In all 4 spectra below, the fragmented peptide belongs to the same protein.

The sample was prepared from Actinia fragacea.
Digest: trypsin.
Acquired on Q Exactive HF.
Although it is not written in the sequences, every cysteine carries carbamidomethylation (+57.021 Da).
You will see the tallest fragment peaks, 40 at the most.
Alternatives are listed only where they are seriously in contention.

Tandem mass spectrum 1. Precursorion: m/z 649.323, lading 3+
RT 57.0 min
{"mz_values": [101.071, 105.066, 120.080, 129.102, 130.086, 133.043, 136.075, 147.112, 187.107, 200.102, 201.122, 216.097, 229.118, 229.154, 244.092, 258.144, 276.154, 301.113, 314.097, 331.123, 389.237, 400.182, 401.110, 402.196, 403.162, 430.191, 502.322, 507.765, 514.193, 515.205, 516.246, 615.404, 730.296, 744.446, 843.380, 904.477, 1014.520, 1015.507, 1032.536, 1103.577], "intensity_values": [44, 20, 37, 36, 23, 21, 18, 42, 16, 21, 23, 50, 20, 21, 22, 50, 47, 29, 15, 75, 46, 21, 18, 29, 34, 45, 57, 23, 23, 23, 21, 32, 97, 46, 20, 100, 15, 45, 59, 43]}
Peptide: SQDVGQDLAQCELLIEK (near certain, 99%)
Assigned peaks: 147.11: y1 +K, 276.15: y2 +E, 389.24: y3 +I, 502.32: y4 +L, 615.40: y5 +L, 744.45: y6 +E, 904.48: y7 +C, 1032.54: y8 +Q, 1103.58: y9 +A, 216.10: b2 +SQ, 331.12: b3 +D, 430.19: b4 +V, 730.30: b7 +GQD, 843.38: b8 +L, 129.10: y1-H2O, 130.09: y1-NH3, 258.14: y2-H2O, 1014.52: y8-H2O, 1015.51: y8-NH3, 507.77: y8-H2O^2+, 314.10: b3-NH3, 402.20: a4, 200.10: int AQ, 201.12: int DL-CO, 229.12: int DL, 244.09: int QD, 301.11: int GQD, 400.18: int QDVG, 403.16: int CEL, 516.25: int CELL, 101.07: immonium Q, 133.04: immonium C(cam)

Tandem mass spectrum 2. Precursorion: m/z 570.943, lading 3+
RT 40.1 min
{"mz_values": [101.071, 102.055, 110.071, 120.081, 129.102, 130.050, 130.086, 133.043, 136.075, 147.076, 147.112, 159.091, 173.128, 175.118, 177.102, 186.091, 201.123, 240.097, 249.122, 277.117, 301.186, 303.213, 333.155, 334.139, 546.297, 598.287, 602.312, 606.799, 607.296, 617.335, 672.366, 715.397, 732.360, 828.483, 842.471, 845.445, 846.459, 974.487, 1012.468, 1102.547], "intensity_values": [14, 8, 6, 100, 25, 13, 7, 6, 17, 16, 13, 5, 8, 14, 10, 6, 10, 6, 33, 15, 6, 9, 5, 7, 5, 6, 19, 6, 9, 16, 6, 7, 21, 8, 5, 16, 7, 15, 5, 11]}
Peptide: FEGFQQELDANEKR (near certain, 99%)
Assigned peaks: 175.12: y1 +R, 303.21: y2 +K, 546.30: y4 +NE, 617.34: y5 +A, 732.36: y6 +D, 845.45: y7 +L, 974.49: y8 +E, 1102.55: y9 +Q, 277.12: b2 +FE, 334.14: b3 +G, 606.80: y10-H2O^2+, 607.30: y10-NH3^2+, 249.12: a2, 333.16: int GFQ, 101.07: immonium Q, 102.06: immonium E, 120.08: immonium F

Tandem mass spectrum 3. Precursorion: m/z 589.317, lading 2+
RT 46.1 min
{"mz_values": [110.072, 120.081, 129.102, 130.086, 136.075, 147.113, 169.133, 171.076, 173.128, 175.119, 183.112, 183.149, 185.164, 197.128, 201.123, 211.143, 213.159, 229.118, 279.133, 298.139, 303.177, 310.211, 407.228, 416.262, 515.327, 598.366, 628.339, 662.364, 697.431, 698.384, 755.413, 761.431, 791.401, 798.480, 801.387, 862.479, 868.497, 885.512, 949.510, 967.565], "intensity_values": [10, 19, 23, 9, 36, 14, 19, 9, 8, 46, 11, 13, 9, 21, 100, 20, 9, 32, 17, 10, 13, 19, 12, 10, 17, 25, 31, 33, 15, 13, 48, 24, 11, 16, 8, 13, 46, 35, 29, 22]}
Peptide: DLSTVM(ox)VLQR (near certain, 99%)
Assigned peaks: 175.12: y1 +R, 303.18: y2 +Q, 416.26: y3 +L, 515.33: y4 +V, 662.36: y5 +M(ox), 761.43: y6 +V, 862.48: y7 +T, 949.51: y8 +S, 229.12: b2 +DL, 598.37: y5-CH4SO, 697.43: y6-CH4SO, 798.48: y7-CH4SO, 885.51: y8-CH4SO, 298.14: b3-H2O, 201.12: a2
Likely also present: LPVIGPNQAIR (2+, m/z 589.36): 211.14: b2, 310.21: b3, 755.41: y7, 868.50: y8, 967.57: y9

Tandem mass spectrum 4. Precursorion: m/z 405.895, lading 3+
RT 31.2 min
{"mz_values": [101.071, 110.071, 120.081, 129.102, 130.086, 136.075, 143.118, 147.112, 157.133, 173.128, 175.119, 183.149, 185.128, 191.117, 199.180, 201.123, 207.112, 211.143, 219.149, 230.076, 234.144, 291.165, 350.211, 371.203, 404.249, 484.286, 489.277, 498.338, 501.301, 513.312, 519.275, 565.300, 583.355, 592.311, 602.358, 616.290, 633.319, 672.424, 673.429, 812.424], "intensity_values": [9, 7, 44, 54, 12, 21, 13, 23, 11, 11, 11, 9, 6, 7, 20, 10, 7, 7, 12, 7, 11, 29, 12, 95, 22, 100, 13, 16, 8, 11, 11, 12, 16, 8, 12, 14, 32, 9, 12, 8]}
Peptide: RVDLVNDLGSK (near certain, 99%)
Assigned peaks: 147.11: y1 +K, 234.14: y2 +S, 291.17: y3 +G, 404.25: y4 +L, 519.28: y5 +D, 633.32: y6 +N, 371.20: b3 +RVD, 484.29: b4 +L, 583.36: b5 +V, 812.42: b7 +ND, 129.10: y1-H2O, 130.09: y1-NH3, 616.29: y6-NH3, 120.08: b2-NH3^2+, 230.08: int ND

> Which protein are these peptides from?
Spectrin beta chain (LOC116290061, A0A6P8HCV3, Actinia tenebrosa).